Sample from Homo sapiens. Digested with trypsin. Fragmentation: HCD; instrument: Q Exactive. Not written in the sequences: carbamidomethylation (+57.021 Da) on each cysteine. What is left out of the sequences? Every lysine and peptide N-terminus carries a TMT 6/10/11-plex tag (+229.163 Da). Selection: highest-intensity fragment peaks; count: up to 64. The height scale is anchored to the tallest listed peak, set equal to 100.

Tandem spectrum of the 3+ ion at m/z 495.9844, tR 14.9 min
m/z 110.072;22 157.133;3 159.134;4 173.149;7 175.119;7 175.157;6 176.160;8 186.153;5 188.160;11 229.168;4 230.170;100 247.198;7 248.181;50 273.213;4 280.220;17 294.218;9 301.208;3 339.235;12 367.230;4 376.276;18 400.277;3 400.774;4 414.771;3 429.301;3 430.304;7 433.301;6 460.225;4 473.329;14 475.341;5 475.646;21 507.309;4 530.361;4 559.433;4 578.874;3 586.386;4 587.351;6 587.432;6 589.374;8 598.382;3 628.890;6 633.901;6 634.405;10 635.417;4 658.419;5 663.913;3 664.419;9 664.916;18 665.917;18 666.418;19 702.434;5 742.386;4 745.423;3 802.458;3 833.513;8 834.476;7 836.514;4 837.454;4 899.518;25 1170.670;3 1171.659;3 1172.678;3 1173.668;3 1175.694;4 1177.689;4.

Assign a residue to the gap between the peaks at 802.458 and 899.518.
gap=97.060; residue=proline (P); residue mass=97.053

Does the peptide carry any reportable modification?
No, none.

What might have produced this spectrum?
{"KPGSAGGPK": 0.99}

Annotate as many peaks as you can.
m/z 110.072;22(unassigned) 157.133;3(unassigned) 159.134;4(unassigned) 173.149;7(unassigned) 175.119;7(unassigned) 175.157;6(unassigned) 176.160;8(unassigned) 186.153;5(unassigned) 188.160;11(unassigned) 229.168;4(unassigned) 230.170;100(tag ion) 247.198;7(unassigned) 248.181;50(unassigned) 273.213;4(unassigned) 280.220;17(unassigned) 294.218;9(b1^2) 301.208;3(unassigned) 339.235;12(unassigned) 367.230;4(unassigned) 376.276;18(y1) 400.277;3(unassigned) 400.774;4(unassigned) 414.771;3(b4^2) 429.301;3(unassigned) 430.304;7(unassigned) 433.301;6(unassigned) 460.225;4(unassigned) 473.329;14(y2) 475.341;5(unassigned) 475.646;21(unassigned) 507.309;4(b7^2) 530.361;4(unassigned) 559.433;4(a1) 578.874;3(unassigned) 586.386;4(unassigned) 587.351;6(unassigned) 587.432;6(b1) 589.374;8(unassigned) 598.382;3(unassigned) 628.890;6(unassigned) 633.901;6(unassigned) 634.405;10(unassigned) 635.417;4(unassigned) 658.419;5(y5) 663.913;3(unassigned) 664.419;9(unassigned) 664.916;18(unassigned) 665.917;18(unassigned) 666.418;19(unassigned) 702.434;5(unassigned) 742.386;4(unassigned) 745.423;3(unassigned) 802.458;3(y7) 833.513;8(unassigned) 834.476;7(unassigned) 836.514;4(unassigned) 837.454;4(unassigned) 899.518;25(y8) 1170.670;3(unassigned) 1171.659;3(unassigned) 1172.678;3(unassigned) 1173.668;3(unassigned) 1175.694;4(unassigned) 1177.689;4(unassigned).

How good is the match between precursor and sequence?
The expected m/z is 495.9834, making the error +2.0 ppm.

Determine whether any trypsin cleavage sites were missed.
None present.

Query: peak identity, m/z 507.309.
The peak at m/z 507.309 is the ion b7^2, which here means the first 7 residues (KPGSAGG), charge 2+.